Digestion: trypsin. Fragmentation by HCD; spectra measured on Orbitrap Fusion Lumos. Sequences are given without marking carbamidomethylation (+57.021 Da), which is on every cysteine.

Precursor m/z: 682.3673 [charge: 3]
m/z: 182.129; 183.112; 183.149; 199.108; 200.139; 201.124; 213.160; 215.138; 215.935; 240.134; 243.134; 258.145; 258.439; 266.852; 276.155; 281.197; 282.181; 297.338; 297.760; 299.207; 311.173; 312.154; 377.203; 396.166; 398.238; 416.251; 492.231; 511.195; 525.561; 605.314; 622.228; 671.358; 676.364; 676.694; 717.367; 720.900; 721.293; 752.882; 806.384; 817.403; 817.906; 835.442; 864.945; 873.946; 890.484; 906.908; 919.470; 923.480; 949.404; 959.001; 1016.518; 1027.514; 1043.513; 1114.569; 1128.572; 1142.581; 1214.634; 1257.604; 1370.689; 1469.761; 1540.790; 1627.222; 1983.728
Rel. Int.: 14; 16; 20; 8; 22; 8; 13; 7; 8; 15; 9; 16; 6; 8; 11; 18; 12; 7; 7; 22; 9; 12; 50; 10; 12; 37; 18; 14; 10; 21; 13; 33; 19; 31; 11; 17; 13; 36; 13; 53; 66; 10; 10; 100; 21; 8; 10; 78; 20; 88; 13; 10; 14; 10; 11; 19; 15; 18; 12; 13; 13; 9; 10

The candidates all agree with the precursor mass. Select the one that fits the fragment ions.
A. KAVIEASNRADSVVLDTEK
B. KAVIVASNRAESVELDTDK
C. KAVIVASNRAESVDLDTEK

Which one? A, KAVIEASNRADSVVLDTEK. b and y ions matched in the spectrum: 15 for A, 6 for B and 11 for C.

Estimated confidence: 0.99
Annotation: y2 +EK 276.155, y3 +T 377.203, y4 +D 492.231, y5 +L 605.314, y8 +SVV 890.484, y13++ 717.367, y14++ +A 752.882, y15++ +E 817.403, y16++ +I 873.946, y17++ +V 923.480, y18++ +A 959.001, b2 +KA 200.139, b3 +V 299.207, b13++ 671.358, b14++ +V 720.900, y2-H2O 258.145, y11-H2O 1214.634, y16-H2O++ 864.945, b2-H2O 182.129, b2-NH3 183.112, b3-H2O 281.197, b3-NH3 282.181, p-H2O+++ 676.364, p-NH3+++ 676.694, VI internal 213.160, IE-CO internal 215.138, IE internal 243.134, y15++ M+1 817.906